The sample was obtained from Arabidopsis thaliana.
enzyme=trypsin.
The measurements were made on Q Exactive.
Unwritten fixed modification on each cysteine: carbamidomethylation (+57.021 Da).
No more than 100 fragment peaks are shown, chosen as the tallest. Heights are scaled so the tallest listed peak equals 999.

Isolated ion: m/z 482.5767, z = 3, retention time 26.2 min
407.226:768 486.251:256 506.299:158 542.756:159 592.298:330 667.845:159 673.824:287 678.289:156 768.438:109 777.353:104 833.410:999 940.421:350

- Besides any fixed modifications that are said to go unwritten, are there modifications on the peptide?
  No.

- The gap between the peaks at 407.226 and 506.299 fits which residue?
  Gap 99.073: valine (V), residue mass 99.068.

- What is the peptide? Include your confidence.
  1) VYVNHPDDVPYK	99%

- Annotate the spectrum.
  407.226 -> y3+, 506.299 -> y4+, 833.410 -> y7+, 542.756 -> y9++, 592.298 -> y10++, 673.824 -> y11++, 940.421 -> b8+

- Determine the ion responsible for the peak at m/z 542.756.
  It is y9++ at m/z 542.756: the last 9 residues (NHPDDVPYK), charge 2+.

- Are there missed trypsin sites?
  No site was missed.

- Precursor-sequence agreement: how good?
  That is an error of +6.6 ppm, since the calculated m/z is 482.5735.

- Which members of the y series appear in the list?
  y3, y4, y7, y9, y10 and y11.